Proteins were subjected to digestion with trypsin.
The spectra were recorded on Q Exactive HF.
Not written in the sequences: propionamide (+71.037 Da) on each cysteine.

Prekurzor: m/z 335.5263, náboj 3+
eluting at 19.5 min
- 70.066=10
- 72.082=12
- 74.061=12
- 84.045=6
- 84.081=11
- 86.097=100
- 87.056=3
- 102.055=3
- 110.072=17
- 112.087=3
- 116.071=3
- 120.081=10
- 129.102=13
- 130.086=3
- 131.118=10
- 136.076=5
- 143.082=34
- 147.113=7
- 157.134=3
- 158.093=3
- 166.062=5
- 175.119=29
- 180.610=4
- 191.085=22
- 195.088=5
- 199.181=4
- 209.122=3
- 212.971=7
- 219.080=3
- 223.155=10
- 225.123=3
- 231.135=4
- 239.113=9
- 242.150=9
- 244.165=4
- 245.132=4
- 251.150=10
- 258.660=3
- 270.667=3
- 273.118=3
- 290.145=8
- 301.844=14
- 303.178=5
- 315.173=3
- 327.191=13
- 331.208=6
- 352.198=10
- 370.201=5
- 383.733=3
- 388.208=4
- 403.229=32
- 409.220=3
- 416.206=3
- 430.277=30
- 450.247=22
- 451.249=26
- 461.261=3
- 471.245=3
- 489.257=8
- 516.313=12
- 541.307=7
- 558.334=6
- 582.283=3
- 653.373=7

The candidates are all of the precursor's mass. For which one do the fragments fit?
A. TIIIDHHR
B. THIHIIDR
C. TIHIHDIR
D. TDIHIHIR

B. Ion matches (b and y): 2 for A, 12 for B, 5 for C and 1 for D.

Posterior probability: 0.99
Fragment annotation: 86.097 [immonium L/I], 403.229 [y3], 175.119 [y1], 110.072 [immonium H], 301.844 [y7+++], 327.191 [y5++], 74.061 [a1], 516.313 [y4], 223.155 [HI-CO internal], 251.150 [HI internal], 352.198 [b3], 239.113 [b2], 489.257 [b4], 290.145 [y2], 653.373 [y5], 245.132 [b4++], 388.208 [HIH internal], 461.261 [a4], 258.660 [y4++], 158.093 [y1-NH3], 273.118 [y2-NH3], 383.733 [y6++], 112.087 [immonium R-NH3], 471.245 [b4-H2O]